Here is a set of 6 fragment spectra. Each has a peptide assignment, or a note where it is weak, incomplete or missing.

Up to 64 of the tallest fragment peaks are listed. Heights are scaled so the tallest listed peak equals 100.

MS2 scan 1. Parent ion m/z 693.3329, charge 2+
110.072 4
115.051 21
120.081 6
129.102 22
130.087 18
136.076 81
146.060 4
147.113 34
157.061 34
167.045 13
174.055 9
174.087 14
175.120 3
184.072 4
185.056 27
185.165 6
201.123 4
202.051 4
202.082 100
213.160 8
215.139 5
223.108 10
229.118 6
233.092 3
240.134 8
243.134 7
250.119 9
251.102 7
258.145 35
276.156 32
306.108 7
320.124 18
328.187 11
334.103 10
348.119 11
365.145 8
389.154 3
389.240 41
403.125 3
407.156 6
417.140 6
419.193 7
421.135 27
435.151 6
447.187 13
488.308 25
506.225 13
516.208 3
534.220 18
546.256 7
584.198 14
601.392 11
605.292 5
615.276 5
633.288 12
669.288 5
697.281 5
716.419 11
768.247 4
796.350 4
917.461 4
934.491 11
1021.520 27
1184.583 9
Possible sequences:
  SNYSW[+31.9898]DIVIEK [high]
Residues whose order the peaks leave open: S1-N2
Peak annotations:
- 147.113: y1
- 276.156: y2
- 389.240: y3
- 488.308: y4
- 601.392: y5
- 716.419: y6
- 934.491: y7
- 1021.520: y8
- 1184.583: y9
- 202.082: b2
- 365.145: b3
- 129.102: y1-H2O
- 130.087: y1-NH3
- 258.145: y2-H2O
- 917.461: y7-NH3
- 184.072: b2-H2O
- 185.056: b2-NH3
- 348.119: b3-NH3
- 435.151: b4-NH3
- 768.247: b6-NH3
- 174.087: a2
- 185.165: int. IV-CO
- 201.123: int. DI-CO
- 213.160: int. IV
- 215.139: int. IE-CO
- 223.108: int. YS-CO
- 229.118: int. DI
- 233.092: int. YS-H2O
- 243.134: int. IE
- 251.102: int. YS
- 306.108: int. SW[+31.9898]
- 328.187: int. DIV
- 334.103: int. W[+31.9898]D
- 403.125: int. SW[+31.9898]D-H2O
- 421.135: int. SW[+31.9898]D
- 447.187: int. W[+31.9898]DI
- 534.220: int. SW[+31.9898]DI
- 546.256: int. W[+31.9898]DIV
- 584.198: int. YSW[+31.9898]D
- 136.076: immonium Y

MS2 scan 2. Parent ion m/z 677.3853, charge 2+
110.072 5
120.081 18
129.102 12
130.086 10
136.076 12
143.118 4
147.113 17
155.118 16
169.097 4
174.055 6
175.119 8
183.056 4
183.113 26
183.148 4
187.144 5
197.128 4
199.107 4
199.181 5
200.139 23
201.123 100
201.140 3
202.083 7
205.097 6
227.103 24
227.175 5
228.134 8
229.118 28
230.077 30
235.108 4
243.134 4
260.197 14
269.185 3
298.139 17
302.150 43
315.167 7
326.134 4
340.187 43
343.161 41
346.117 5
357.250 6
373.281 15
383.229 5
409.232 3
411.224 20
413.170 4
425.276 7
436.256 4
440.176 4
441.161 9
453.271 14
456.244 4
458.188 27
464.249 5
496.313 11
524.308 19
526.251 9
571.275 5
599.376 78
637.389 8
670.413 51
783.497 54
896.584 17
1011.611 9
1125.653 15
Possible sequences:
  N[+0.9840]INDIIAPELLK [very high]
Residues whose order the peaks leave open: N1-I2, P8-E9
Peak annotations:
- 147.113: y1
- 260.197: y2
- 373.281: y3
- 599.376: y5
- 670.413: y6
- 783.497: y7
- 896.584: y8
- 1011.611: y9
- 1125.653: y10
- 229.118: b2
- 343.161: b3
- 458.188: b4
- 571.275: b5
- 129.102: y1-H2O
- 130.086: y1-NH3
- 326.134: b3-NH3
- 440.176: b4-H2O
- 441.161: b4-NH3
- 201.123: a2
- 315.167: a3
- 169.097: int. AP
- 199.107: int. PE-CO
- 199.181: int. II-CO
- 200.139: int. IN-CO
- 202.083: int. ND-CO
- 227.103: int. PE
- 227.175: int. II
- 228.134: int. IN
- 230.077: int. ND
- 243.134: int. EL
- 298.139: int. APE
- 340.187: int. PEL
- 411.224: int. IAPE
- 453.271: int. PELL
- 456.244: int. INDI

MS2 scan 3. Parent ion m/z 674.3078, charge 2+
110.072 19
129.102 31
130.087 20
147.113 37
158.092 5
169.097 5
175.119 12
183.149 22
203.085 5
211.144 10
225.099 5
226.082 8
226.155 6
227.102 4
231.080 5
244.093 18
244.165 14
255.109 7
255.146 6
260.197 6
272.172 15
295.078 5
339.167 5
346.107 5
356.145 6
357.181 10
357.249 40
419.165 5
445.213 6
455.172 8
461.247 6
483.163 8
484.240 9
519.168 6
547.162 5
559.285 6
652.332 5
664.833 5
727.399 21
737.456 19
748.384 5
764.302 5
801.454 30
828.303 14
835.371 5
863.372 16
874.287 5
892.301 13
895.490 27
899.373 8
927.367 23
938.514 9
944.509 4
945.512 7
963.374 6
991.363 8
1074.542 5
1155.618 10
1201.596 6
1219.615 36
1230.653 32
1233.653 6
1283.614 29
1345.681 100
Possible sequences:
  MM[+31.9898]DHPTM[+15.9949]VPIK [low]
  M[+31.9898]MDHPTM[+15.9949]VPIK [very low]
Positional isomers that this scan does not fully resolve.
Peak annotations for the first candidate:
- 147.113: y1
- 260.197: y2
- 357.249: y3
- 801.454: y7
- 938.514: y8
- 295.078: b2
- 547.162: b4
- 892.301: b7
- 991.363: b8
- 129.102: y1-H2O
- 130.087: y1-NH3
- 737.456: y7-CH4SO
- 461.247: y8-NH3(2+)
- 828.303: b7-CH4SO
- 874.287: b7-H2O
- 927.367: b8-CH4SO
- 519.168: a4
- 963.374: a8
- 445.213: int. PTM[+15.9949]V
- 110.072: immonium H

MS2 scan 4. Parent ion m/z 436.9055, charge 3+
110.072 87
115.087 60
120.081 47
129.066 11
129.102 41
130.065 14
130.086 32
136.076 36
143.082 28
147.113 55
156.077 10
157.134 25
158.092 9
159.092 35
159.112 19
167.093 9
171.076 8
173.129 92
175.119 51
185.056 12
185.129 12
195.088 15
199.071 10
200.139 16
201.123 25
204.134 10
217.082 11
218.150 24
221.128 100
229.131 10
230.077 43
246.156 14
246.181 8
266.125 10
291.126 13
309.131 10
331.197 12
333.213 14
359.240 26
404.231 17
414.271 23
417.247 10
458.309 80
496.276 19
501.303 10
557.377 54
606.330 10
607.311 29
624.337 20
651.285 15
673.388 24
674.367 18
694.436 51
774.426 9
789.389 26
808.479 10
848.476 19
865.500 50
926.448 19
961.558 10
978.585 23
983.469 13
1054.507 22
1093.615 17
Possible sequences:
  TN[+0.9840]NLGNHVVIAR [high]
  TNN[+0.9840]LGNHVVIAR [very low]
Positional isomers that this scan does not fully resolve.
Residues whose order the peaks leave open: T1-N2
Peak annotations for the first candidate:
- 175.119: y1
- 246.156: y2
- 359.240: y3
- 458.309: y4
- 557.377: y5
- 694.436: y6
- 808.479: y7
- 865.500: y8
- 978.585: y9
- 217.082: b2
- 158.092: y1-NH3
- 229.131: y2-NH3
- 848.476: y8-NH3
- 961.558: y9-NH3
- 199.071: b2-H2O
- 309.131: int. GNH
- 110.072: immonium H

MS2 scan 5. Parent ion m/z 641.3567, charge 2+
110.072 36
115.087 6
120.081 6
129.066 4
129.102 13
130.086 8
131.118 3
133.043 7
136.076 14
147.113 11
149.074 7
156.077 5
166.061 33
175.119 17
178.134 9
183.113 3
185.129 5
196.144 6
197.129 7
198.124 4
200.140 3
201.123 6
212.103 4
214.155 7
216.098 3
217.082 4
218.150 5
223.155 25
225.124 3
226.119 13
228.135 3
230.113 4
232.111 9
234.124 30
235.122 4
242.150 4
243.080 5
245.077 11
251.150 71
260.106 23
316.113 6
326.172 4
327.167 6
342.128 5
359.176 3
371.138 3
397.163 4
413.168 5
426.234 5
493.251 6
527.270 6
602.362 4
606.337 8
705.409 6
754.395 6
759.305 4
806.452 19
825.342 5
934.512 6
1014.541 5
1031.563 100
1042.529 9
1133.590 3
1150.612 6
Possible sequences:
  LHPQTVIAGW[+3.9949]R [high]
Organism: Spodoptera frugiperda
Residues whose order the peaks leave open: L1-H2, A8-W10
Peak annotations:
- 175.119: y1
- 493.251: y4
- 606.337: y5
- 705.409: y6
- 806.452: y7
- 934.512: y8
- 1031.563: y9
- 251.150: b2
- 1014.541: y9-NH3
- 1150.612: y10-H2O
- 223.155: a2
- 129.066: int. AG
- 183.113: int. TV-H2O
- 185.129: int. IA
- 198.124: int. PQ-CO
- 201.123: int. TV
- 212.103: int. QT-H2O
- 226.119: int. PQ
- 230.113: int. QT
- 242.150: int. IAG
- 327.167: int. PQT
- 426.234: int. PQTV
- 110.072: immonium H

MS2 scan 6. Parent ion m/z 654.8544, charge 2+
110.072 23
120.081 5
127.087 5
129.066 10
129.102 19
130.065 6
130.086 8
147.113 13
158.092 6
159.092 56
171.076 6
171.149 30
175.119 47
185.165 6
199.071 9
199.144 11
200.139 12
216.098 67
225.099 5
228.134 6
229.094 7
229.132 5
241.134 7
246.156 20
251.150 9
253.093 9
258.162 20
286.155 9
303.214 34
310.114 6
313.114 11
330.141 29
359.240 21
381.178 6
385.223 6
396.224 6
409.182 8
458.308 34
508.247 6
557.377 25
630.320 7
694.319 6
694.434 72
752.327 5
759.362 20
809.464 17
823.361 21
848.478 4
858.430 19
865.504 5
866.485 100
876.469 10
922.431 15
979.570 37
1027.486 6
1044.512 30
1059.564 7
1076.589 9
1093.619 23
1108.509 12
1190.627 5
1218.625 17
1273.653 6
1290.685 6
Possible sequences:
  TNNLGN[+0.9840]HVVIAR [very high]
Residues whose order the peaks leave open: T1-N2
Peak annotations:
- 175.119: y1
- 246.156: y2
- 359.240: y3
- 458.308: y4
- 557.377: y5
- 694.434: y6
- 809.464: y7
- 866.485: y8
- 979.570: y9
- 1093.619: y10
- 216.098: b2
- 330.141: b3
- 752.327: b7
- 158.092: y1-NH3
- 229.132: y2-NH3
- 1076.589: y10-NH3
- 1190.627: y11-NH3
- 199.071: b2-NH3
- 313.114: b3-NH3
- 171.149: int. VV-CO
- 199.144: int. VV
- 200.139: int. NL-CO
- 225.099: int. N[+0.9840]H-CO
- 228.134: int. NL
- 229.094: int. NN
- 253.093: int. N[+0.9840]H
- 310.114: int. GN[+0.9840]H
- 409.182: int. GN[+0.9840]HV
- 110.072: immonium H

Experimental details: The study's record names Spodoptera frugiperda and Trichoplusia ni. Enzymatic digestion was performed using trypsin. The peak lists were processed by MaxQuant, which moves fragments of known charge to their 1+ m/z.